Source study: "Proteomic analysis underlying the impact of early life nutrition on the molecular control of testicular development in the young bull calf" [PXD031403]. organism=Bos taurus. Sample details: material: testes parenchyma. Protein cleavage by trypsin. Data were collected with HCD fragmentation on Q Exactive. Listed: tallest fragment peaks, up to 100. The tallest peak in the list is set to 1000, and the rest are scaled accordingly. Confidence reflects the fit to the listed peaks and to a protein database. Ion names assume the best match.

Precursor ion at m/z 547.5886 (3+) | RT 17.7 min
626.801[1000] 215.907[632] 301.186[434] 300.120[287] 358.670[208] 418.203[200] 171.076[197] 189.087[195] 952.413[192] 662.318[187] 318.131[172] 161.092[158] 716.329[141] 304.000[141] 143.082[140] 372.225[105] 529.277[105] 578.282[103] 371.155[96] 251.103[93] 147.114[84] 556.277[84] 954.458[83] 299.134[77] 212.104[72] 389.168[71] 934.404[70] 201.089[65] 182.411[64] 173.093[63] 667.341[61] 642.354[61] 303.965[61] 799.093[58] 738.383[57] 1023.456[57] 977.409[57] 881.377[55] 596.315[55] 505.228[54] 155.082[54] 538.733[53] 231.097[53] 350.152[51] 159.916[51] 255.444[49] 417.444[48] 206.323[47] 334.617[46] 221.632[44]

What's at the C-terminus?
That is lysine (K).

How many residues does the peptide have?
18 residues long.

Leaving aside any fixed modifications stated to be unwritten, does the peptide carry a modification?
No modification to report.

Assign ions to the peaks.
m/z 147.11: y1
m/z 301.19: y3
m/z 372.23: y4
m/z 596.32: y6
m/z 667.34: y7
m/z 738.38: y8
m/z 954.46: y10
m/z 578.28: y13++
m/z 626.80: y14++
m/z 662.32: y15++
m/z 189.09: b2
m/z 318.13: b3
m/z 389.17: b4
m/z 171.08: b2-H2O
m/z 300.12: b3-H2O
m/z 371.16: b4-H2O
m/z 161.09: a2
m/z 143.08: internal-AA
m/z 155.08: internal-PG
m/z 173.09: internal-EA-CO
m/z 201.09: internal-EA
m/z 212.10: internal-PGG
m/z 231.10: internal-TE
m/z 299.13: internal-PGGS

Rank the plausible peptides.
{"STEAPGGSSEAASHAPGK": "99%"}

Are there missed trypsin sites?
Zero.

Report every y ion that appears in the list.
y1, y3, y4, y6, y7, y8, y10, y13, y14 and y15.